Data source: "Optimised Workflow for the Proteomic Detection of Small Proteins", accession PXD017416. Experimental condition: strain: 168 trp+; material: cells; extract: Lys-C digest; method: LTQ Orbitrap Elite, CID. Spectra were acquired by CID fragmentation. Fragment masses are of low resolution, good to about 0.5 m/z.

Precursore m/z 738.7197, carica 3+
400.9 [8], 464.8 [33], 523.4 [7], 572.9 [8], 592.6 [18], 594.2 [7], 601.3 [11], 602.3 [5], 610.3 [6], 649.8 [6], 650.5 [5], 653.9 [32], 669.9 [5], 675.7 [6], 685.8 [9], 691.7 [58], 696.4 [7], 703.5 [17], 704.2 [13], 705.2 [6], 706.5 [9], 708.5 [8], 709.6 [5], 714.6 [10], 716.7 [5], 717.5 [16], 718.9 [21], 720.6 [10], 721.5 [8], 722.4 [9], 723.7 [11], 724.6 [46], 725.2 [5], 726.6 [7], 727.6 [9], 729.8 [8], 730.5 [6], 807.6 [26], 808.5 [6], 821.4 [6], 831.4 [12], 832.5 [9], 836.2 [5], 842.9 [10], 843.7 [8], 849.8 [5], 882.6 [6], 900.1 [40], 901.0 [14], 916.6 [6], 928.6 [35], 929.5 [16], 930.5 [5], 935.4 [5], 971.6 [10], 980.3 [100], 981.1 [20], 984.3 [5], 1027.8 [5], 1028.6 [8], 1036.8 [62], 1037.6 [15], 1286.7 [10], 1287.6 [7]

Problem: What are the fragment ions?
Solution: y18^2 = 980.3; y19^2 = 1036.8; y19^3 = 691.7; y17^2 = 900.1; y9 = 928.6; y9^2 = 464.8; y18^3 = 653.9; y15^2 = 807.6; y11^2 = 592.6; y7-NH3 = 717.5; y9 M+1 = 929.5; y8 = 831.4; b5 = 601.3; y16^2 = 842.9; b11 = 1286.7; y13^2 = 714.6; b10^2 = 594.2; b11 M+1 = 1287.6; y12^2 = 649.8; b8 = 916.6; b5 M+1 = 602.3

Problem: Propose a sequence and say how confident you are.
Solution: [Carbamyl]-VIC[Carbamidomethyl]NASVEDRVPPFLRGGGK - very likely

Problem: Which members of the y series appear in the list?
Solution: y8, y9, y11, y12, y13, y15, y16, y17, y18 and y19.

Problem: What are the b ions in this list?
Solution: b5, b8, b10 and b11.

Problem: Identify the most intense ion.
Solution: m/z 980.3 is due to y18^2, that is, the last 18 residues (CNASVEDRVPPFLRGGGK), charge 2+.